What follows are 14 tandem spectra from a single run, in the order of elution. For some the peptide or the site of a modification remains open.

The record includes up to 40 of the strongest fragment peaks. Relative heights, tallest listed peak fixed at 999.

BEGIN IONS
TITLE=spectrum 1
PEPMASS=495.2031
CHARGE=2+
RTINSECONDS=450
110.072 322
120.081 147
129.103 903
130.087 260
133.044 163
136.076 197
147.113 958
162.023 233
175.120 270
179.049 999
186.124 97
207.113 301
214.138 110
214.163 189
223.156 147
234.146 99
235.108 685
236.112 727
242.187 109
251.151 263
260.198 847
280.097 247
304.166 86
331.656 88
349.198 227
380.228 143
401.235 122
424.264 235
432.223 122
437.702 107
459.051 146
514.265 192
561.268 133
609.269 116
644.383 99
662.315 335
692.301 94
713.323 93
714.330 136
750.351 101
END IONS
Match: HLNEDTTC[+57.0215]
Match confidence: 0.98
Runners-up: none
PTMs: carbamidomethylation on C8; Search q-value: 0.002; Protein: Thimet oligopeptidase isoform X1 (thop1, A0AC58GQ34)
Fragment ions: immonium H 110.07, immonium C(cam) 133.04, y(1) 179.05, a(2) 223.16, b(2) 251.15, y(2) 280.10, b(5) 609.27, b(6)-H2O 692.30

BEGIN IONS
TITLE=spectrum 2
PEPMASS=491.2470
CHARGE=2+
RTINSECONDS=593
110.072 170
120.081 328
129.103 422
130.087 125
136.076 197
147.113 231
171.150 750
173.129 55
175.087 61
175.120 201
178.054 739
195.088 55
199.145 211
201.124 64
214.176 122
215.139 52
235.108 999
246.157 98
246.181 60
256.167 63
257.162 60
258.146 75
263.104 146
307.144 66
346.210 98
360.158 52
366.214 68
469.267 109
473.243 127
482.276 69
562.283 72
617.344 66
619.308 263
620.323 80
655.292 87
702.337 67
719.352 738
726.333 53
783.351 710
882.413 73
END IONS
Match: VVGAM[+15.9949]AM[+31.9898]VR
Match confidence: 0.90
Runners-up: none
PTMs: oxidation on M5 and dioxidation on M7; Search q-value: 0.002
Fragment ions: a(2) 171.15, y(1) 175.12, b(2) 199.15, b(3) 256.17, y(2)-NH3 257.16, y(5) 655.29, y(7)-CH4SO 719.35, y(6) 726.33, y(7) 783.35, y(8) 882.41

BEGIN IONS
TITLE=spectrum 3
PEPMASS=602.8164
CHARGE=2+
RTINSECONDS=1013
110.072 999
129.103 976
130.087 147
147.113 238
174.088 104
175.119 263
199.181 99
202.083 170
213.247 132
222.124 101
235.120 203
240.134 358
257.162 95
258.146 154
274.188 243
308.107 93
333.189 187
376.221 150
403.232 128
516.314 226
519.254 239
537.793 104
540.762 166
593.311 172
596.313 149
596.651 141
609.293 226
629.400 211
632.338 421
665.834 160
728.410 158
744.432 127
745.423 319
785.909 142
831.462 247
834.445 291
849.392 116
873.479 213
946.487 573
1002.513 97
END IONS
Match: EKDSDIIEVR isolated at M+1
Match confidence: 0.99
Runners-up: none
PTMs: none; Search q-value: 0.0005; Protein: Sushi domain-containing protein 2 isoform X1 (susd2, A0AC58JNN6)
Fragment ions: y(1) 175.12, b(2)-H2O 240.13, y(2)-NH3 257.16, b(2) 258.15, y(2) 274.19, y(3) 403.23, y(4) 516.31, y(9)++ 537.79, precursor-H2O++ 593.31, y(5) 629.40, y(6) 744.43, y(7) 831.46, y(8) 946.49

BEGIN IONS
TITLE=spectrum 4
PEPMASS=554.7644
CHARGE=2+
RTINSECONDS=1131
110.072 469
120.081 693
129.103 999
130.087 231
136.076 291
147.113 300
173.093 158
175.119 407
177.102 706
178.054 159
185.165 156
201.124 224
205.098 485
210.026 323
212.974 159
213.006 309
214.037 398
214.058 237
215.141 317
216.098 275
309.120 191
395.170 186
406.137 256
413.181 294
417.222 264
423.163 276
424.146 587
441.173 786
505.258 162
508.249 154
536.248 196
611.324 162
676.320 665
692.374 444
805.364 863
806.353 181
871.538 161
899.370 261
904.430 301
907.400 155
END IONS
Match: GFVEC[+57.0215]VNQR
Match confidence: 0.99
Runners-up: none
PTMs: carbamidomethylation on C5; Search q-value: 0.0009; Protein: Prolyl endopeptidase isoform X1 (LOC101886774, A0AC58I1G7)
Fragment ions: immonium F 120.08, y(1) 175.12, a(2) 177.10, b(2) 205.10, y(3) 417.22, y(5) 676.32, y(6) 805.36, b(7) 806.35, y(7) 904.43

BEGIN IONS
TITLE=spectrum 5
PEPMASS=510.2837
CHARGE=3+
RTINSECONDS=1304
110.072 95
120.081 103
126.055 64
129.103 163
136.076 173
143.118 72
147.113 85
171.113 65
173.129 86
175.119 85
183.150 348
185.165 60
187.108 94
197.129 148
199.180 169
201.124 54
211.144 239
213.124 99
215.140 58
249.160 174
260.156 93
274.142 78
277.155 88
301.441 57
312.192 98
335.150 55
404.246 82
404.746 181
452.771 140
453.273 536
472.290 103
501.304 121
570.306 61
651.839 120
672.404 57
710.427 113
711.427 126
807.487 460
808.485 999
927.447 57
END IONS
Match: IIYIVH[+57.0215]DEVKDK
Match confidence: 0.15
Runners-up: IIYIVHDEVK[+57.0215]DK (0.05); IIYIVHD[+57.0215]EVKDK (0.05); IIYIVHDEVKD[+57.0215]K (0.05)
Same sequence; the site is what is uncertain.
Fragment ions, taking the likeliest candidate: immonium H 110.07, y(1)-H2O 129.10, immonium Y 136.08, y(1) 147.11, y(3)-NH3++ 187.11, a(2) 199.18, b(9)++ 570.31, y(10)++ 651.84, y(7) 927.45

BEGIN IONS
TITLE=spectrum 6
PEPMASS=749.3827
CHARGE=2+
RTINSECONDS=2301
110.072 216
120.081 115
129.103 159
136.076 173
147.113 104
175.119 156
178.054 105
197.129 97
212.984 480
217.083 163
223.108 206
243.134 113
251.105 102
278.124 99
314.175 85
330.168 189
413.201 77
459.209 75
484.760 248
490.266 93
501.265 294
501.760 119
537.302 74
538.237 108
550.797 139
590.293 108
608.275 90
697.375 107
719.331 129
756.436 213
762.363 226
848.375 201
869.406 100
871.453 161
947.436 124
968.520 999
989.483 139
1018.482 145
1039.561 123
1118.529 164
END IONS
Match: TDLEAPN[+0.9840]SVALNPR
Match confidence: 0.98
Runners-up: none
PTMs: deamidation on N7; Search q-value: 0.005; Protein: Low-density lipoprotein receptor-related protein 2 (lrp2b, A0A8M9Q8X3)
Fragment ions: y(1) 175.12, b(2) 217.08, b(3) 330.17, b(4) 459.21, y(9)++ 484.76, y(7) 756.44, y(8) 871.45, y(9) 968.52, y(10) 1039.56

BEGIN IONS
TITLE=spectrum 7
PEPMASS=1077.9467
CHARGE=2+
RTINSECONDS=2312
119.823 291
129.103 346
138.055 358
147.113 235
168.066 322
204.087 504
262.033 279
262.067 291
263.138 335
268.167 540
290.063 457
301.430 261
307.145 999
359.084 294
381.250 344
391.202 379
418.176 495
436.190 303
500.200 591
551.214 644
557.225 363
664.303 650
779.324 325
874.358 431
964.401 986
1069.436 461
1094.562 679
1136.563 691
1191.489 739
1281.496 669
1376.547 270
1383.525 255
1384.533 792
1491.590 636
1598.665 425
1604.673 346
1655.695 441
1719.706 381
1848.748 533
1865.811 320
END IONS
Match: no confident match

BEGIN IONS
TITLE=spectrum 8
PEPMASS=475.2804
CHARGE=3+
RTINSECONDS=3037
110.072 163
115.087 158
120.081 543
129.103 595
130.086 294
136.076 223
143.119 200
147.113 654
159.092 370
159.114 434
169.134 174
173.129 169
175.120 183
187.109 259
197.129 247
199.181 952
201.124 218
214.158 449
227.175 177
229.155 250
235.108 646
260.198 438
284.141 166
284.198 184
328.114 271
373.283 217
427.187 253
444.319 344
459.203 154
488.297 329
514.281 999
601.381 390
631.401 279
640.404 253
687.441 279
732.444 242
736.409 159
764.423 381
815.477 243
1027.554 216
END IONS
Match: LIGIPDDVIAK[+57.0215]GR
Match confidence: 0.70
Runners-up: none
Fragment ions: y(1) 175.12, a(2) 199.18, b(2) 227.18, b(3) 284.20, int. PDD 328.11, int. PDDV 427.19, y(4) 488.30, y(9)++ 514.28, y(5) 601.38, y(7) 815.48, y(9) 1027.55

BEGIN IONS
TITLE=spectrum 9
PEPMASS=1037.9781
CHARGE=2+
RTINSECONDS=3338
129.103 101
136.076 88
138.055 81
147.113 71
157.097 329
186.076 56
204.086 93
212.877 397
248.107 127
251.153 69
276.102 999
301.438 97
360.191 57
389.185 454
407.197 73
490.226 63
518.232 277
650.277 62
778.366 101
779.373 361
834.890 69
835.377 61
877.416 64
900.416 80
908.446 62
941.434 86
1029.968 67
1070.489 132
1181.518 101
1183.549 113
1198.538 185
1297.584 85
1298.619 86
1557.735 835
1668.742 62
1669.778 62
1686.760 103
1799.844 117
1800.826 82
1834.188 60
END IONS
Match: [+43.0058]-TMLEPYVQEYKDQMEK
Match confidence: 0.80
Runners-up: none
Fragment ions: y(1)-H2O 129.10, immonium Y 136.08, y(1) 147.11, a(2) 248.11, b(2) 276.10, int. PYV 360.19, b(3) 389.19, y(3) 407.20, b(4) 518.23, y(5) 650.28, y(6) 778.37, y(12)++ 779.37, b(13)++ 834.89, y(13)-NH3++ 835.38, b(7) 877.42, b(14)++ 900.42, y(7) 941.43, y(8) 1070.49, y(9)-NH3 1181.52, y(9) 1198.54, b(10) 1297.58, y(12) 1557.74, b(13) 1668.74, y(13) 1686.76, y(14) 1799.84

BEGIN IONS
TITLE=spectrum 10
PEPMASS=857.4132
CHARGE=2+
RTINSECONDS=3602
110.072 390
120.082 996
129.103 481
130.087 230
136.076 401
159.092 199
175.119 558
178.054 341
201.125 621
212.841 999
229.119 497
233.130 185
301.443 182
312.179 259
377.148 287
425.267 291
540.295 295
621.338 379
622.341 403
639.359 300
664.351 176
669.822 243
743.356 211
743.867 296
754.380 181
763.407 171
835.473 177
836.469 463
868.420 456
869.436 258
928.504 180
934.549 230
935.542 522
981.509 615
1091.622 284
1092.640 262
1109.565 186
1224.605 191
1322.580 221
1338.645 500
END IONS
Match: DLFNN[+0.9840]QLNDVDLHR
Match confidence: 0.90
Runners-up: none
PTMs: deamidation on N5; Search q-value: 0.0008; Protein: Dipeptidase (dpep1, F1QFU9)
Fragment ions: immonium H 110.07, immonium F 120.08, y(1) 175.12, a(2) 201.13, b(2) 229.12, y(2) 312.18, int. FNN[+0.9840] 377.15, y(3) 425.27, y(4) 540.30, y(5)-H2O 621.34, y(5)-NH3 622.34, y(5) 639.36, y(11)++ 669.82, y(12)++ 743.36, y(6) 754.38, y(7) 868.42, y(8) 981.51, y(9) 1109.57, y(10) 1224.61, y(11) 1338.65

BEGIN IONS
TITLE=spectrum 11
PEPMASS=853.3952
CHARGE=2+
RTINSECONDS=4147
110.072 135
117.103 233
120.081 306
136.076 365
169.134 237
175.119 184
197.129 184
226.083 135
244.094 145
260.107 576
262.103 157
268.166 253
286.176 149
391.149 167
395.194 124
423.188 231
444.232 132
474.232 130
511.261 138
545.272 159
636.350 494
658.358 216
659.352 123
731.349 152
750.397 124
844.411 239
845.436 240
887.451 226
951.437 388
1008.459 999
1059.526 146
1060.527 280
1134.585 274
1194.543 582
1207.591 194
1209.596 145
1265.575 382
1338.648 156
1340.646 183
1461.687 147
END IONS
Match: QDPVAWGPEFANMSR isolated at M+1
Match confidence: 0.90
Runners-up: none
PTMs: none; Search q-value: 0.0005; Protein: Sucrase-isomaltase, intestinal (si, A0AC58HWA7)
Fragment ions: immonium F 120.08, y(1) 175.12, b(2)-H2O 226.08, b(2) 244.09, int. PVA 268.17, b(4)-NH3 423.19, y(13)++ 731.35, y(8) 951.44, y(9) 1008.46, y(10) 1194.54, y(11) 1265.58, y(13) 1461.69

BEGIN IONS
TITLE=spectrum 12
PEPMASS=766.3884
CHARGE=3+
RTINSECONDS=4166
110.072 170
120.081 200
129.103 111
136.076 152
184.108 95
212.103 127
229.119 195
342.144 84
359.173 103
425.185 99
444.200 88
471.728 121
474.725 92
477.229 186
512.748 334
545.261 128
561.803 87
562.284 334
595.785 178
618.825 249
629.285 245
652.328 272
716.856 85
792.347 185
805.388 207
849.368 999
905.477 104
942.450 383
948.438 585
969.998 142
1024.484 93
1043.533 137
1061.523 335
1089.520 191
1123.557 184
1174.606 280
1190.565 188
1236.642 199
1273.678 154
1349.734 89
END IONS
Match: NPFELTNHAVLLVGYGQC[+57.0215]HK
Match confidence: 0.99
Runners-up: none
PTMs: carbamidomethylation on C18; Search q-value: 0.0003; Protein: Dipeptidyl peptidase 1 (ctsc, Q6P2V1)
Fragment ions: immonium H 110.07, immonium F 120.08, y(1)-H2O 129.10, immonium Y 136.08, a(2) 184.11, b(2) 212.10, b(3)-NH3 342.14, b(3) 359.17, y(7)++ 425.19, y(3) 444.20, y(8)++ 474.73, b(8)++ 477.23, b(9)++ 512.75, b(10)++ 562.28, b(11)++ 618.83, y(5) 629.29, y(6) 792.35, y(7) 849.37, y(16)++ 905.48, y(8) 948.44, y(17)++ 970.00, b(9) 1024.48, y(18)++ 1043.53, y(9) 1061.52, b(10) 1123.56, y(10) 1174.61, b(11) 1236.64, y(11) 1273.68, b(12) 1349.73

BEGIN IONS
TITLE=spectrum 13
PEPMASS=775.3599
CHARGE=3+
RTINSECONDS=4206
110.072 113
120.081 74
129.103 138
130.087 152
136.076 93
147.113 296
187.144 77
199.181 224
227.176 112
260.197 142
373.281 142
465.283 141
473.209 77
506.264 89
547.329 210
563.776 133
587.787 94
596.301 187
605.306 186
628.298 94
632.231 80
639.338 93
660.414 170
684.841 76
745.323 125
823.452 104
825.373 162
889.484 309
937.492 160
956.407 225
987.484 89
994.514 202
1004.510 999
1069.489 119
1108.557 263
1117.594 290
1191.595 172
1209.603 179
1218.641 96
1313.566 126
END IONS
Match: M[+15.9949]T[-18.0106]IEKPAELDELMDEAAYEK
Match confidence: 0.20
Runners-up: M[+15.9949]TIE[-18.0106]KPAELDELMDEAAYEK (0.15)
Same sequence; the site is what is uncertain.
Fragment ions, taking the likeliest candidate: y(1)-H2O 129.10, y(1)-NH3 130.09, immonium Y 136.08, y(1) 147.11, b(4) 473.21, b(9)++ 506.26, b(10)++ 563.78, b(11)++ 628.30, b(12)++ 684.84, y(7) 825.37, y(8) 956.41, y(9) 1069.49, b(11)-CH4SO 1191.60, y(11) 1313.57

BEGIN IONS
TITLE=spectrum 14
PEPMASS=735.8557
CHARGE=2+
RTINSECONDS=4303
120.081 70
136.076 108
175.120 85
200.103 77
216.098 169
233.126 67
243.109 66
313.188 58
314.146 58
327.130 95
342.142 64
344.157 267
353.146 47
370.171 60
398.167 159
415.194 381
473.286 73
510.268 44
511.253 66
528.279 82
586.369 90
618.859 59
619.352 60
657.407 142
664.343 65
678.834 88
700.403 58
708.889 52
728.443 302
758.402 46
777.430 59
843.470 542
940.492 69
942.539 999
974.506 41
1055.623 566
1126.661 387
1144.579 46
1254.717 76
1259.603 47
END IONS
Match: NPN[+0.9840]GFYLFVEGGR
Match confidence: 0.90
Runners-up: none
PTMs: deamidation on N3; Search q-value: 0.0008; Protein: alkaline phosphatase (alpi.2, Q4QRJ9)
Fragment ions: immonium F 120.08, immonium Y 136.08, y(1) 175.12, b(3) 327.13, y(6) 664.34, y(12)++ 678.83, y(7) 777.43, y(8) 940.49, y(10) 1144.58, y(11) 1259.60

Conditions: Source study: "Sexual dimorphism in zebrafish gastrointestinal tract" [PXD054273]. Organism: Danio rerio. For digestion, trypsin was used. MS instrument: Q Exactive HF | fragmentation: HCD.